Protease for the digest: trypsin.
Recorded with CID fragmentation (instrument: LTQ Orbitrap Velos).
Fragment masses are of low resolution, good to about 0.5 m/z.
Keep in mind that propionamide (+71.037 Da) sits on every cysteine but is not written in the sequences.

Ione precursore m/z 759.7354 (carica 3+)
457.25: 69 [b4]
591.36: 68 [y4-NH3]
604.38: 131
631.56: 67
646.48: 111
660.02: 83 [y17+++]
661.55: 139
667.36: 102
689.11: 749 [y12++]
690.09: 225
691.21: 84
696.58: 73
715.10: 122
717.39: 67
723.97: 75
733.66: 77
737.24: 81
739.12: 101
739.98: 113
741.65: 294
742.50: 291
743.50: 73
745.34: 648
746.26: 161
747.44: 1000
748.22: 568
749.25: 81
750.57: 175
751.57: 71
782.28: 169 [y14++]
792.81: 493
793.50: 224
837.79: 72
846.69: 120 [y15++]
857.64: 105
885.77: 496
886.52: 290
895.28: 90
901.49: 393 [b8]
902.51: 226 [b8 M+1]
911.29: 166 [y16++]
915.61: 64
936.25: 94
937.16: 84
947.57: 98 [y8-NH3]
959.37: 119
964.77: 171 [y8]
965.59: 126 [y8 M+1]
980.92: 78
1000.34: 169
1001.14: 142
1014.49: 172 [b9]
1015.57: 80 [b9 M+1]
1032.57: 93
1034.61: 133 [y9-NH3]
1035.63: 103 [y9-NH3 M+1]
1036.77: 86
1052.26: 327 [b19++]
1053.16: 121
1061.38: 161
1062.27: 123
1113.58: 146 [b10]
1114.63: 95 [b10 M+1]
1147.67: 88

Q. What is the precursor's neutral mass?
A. Multiplying (m/z − 1.00728) by 3 gives a neutral mass of 2276.184 Da.

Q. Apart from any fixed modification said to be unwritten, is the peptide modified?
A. No.

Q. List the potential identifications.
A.
- TAQREEADLVLSGSLVNYRR 99%